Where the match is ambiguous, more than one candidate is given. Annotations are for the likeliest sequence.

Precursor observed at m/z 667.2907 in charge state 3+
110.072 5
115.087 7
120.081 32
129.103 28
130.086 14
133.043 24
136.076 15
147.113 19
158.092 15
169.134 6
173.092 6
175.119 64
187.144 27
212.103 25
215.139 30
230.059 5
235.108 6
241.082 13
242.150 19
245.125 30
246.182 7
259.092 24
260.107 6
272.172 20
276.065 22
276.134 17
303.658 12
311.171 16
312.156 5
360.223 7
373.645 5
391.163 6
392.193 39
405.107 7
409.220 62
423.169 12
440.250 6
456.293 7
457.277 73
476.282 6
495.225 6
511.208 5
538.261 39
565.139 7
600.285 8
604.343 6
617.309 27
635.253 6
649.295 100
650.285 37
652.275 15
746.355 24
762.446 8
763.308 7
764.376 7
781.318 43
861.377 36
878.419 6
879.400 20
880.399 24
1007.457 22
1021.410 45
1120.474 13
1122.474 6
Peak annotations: 147.113 (y1+ +K); 246.182 (y2+ +V); 360.223 (y3+ +N); 457.277 (y4+ +P); 617.309 (y5+ +C[Carbamidomethyl]); 746.355 (y6+ +E); 861.377 (y7+ +D); 1021.410 (y8+ +C[Carbamidomethyl]); 511.208 (y8++); 1120.474 (y9+ +V); 276.134 (b2+ +FQ); 423.169 (b3+ +M[Oxidation]); 652.275 (b5+ +TQ); 781.318 (b6+ +E); 129.103 (y1-H2O+); 130.086 (y1-NH3+); 440.250 (y4-NH3+); 600.285 (y5-NH3+); 635.253 (b5-NH3+); 763.308 (b6-H2O+); 311.171 (int(PNV)); 405.107 (int(C[Carbamidomethyl]DE)); 565.139 (int(C[Carbamidomethyl]DEC[Carbamidomethyl])); 120.081 (F immonium); 133.043 (C(cam) immonium)
What it could be:
1. FQM[Oxidation]TQEVVC[Carbamidomethyl]DEC[Carbamidomethyl]PNVK, near certain, 99%
Mods: oxidation on M3, carbamidomethylation on C9 and carbamidomethylation on C12; Chemical formula: C82H130N22O30S3; Monoisotopic mass: 1998.8485 Da; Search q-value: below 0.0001; Source protein: DnaJ homolog subfamily B member 11 (DNAJB11, Q9UBS4); Location: 185-200; Protein's organism: Homo sapiens; Observed mass: 1998.850 Da; Order not fixed by the main ion series: F1-Q2, T4-Q5

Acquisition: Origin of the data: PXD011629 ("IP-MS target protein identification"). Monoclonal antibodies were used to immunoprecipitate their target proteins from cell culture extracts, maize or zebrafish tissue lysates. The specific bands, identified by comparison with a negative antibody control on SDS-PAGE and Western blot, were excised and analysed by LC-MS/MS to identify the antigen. The sample: material: SDS-PAGE gel band of immunoprecipitate; treatment: immunoprecipitation with monoclonal antibody; extract: antibody pull-down, in-gel digest. Peptides were produced with trypsin as the protease. Spectra were acquired by HCD fragmentation.